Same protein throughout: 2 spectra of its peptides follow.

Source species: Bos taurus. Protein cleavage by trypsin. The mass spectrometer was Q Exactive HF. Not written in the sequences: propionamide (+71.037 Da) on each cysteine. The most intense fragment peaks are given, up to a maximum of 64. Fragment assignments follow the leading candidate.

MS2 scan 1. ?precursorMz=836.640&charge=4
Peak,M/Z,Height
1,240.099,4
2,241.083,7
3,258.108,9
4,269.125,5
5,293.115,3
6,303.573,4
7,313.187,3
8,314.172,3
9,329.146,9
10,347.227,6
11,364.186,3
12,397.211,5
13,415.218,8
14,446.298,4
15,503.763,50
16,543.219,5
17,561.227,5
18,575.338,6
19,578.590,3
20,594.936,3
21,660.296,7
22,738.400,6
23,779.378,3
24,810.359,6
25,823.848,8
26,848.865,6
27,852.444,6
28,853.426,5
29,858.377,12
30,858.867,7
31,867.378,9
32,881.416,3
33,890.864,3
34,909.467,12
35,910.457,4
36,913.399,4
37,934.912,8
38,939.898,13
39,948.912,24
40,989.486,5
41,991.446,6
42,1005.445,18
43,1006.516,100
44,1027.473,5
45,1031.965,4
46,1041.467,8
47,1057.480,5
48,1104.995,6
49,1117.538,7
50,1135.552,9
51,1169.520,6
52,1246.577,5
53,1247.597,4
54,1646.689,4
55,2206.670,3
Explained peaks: y9 1006.516; y9^2+ 503.763; b17^2+ 948.912; b18^2+ 1005.445; b17-H2O^2+ 939.898; b16-H2O^2+ 858.377; y8 909.467; b16^2+ 867.378; int. QE 258.108; int. AQE 329.146; y10 1135.552; b4 415.218; b15^2+ 823.848; b16-NH3^2+ 858.867; y10-H2O 1117.538; int. PGNYEV 660.296; y6 738.400; y5 575.338; y7 852.444; y3 347.227; b20^2+ 1104.995; b21^2+ 1169.520; b9 1057.480; int. PGNYE 561.227; b4-H2O 397.211; int. PGN 269.125; b23^2+ 1246.577; y9-NH3 989.486; y4 446.298; b19-H2O^2+ 1031.965; int. QE-H2O 240.099; b15 1646.689; b3 314.172; b16^3+ 578.590; int. SYI 364.186; int. IAQ 313.187
Match: AEITFDDHKN[Deamidated]GSCGVSYIAQEPGNYEVSIK
Chance of being right: 0.85

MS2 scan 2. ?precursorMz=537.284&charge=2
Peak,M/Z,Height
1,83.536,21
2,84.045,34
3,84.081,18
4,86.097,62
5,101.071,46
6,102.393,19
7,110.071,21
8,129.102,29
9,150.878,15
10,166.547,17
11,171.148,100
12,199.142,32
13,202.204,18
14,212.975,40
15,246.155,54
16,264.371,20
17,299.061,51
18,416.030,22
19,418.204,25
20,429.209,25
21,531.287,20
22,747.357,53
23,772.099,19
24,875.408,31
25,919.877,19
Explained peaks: a2 171.148; imm(L/I) 86.097; y2 246.155; y7 747.357; imm(Q) 101.071; imm(E-H2O) 84.045; b2 199.142; y8 875.408; y8-H2O^2+ 429.209; y4 418.204; y5 531.287
Match: VVQSEIGDAR
Chance of being right: 0.99

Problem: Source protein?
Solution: Filamin B (FLNB, E1BKX7).